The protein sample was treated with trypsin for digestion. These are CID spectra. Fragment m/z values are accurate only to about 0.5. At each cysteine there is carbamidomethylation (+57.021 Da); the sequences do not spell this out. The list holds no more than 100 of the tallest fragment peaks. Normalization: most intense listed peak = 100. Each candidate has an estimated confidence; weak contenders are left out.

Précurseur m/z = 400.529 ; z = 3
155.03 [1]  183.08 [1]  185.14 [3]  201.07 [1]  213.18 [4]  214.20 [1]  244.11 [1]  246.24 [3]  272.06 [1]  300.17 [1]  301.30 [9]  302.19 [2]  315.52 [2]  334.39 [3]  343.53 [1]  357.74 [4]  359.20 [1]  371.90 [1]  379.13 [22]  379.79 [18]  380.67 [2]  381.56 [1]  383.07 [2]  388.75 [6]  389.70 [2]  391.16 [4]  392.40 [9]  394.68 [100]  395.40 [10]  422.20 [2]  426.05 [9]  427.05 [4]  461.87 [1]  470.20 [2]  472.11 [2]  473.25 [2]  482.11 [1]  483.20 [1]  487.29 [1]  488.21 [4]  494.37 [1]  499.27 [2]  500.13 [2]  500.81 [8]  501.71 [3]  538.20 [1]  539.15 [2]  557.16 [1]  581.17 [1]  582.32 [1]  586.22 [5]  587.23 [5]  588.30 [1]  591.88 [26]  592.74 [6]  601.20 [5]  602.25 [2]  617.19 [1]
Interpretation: QAGWGVMASHR - very high
Molecular formula: C51H78N18O14S; Bonds covered: 4 of 10; Residues whose order the peaks leave open: Q1-A2, G3-W4, G5-V6, A8-R11
Peak identities: 301.30: y5^2+; 379.13: y7^2+; 392.40: b8-H2O^2+; 394.68: prec-H2O^3+; 426.05: b4-NH3; 427.05: b4-NH3 M+1; 470.20: y4; 500.81: y9^2+; 601.20: y5; 602.25: y5 M+1